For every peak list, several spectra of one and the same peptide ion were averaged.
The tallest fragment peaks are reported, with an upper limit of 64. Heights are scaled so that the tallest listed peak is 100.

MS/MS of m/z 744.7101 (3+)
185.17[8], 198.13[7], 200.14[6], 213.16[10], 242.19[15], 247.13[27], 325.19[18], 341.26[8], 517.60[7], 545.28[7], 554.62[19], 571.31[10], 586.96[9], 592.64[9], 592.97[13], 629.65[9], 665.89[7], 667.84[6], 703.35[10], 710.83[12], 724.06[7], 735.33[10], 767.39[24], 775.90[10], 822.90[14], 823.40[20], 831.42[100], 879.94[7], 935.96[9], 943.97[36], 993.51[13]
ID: LKVYAGNEHNHAAQQPQVLD
Confidence: highly likely
Molecular formula: C97H150N30O31 | Share of listed intensity explained: 69% | Source protein: Large ribosomal subunit protein uL13 (rplM, P0AA10) | Protein's organism: Escherichia coli | Residues whose order the peaks leave open: L1-K2, Y4-A12, L19-D20
Peak identities: 247.13 y2, 571.31 y5, 242.19 b2, 341.26 b3, 667.84 b12^2+, 703.35 b13^2+, 767.39 b14^2+, 831.42 b15^2+, 879.94 b16^2+, 943.97 b17^2+, 993.51 b18^2+, 822.90 b15-NH3^2+, 185.17 int VL-CO, 213.16 int VL, 325.19 int PQV, 823.40 b15-NH3^2+ isotope

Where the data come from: Species sampled: Escherichia coli. MS/MS fragmentation: HCD.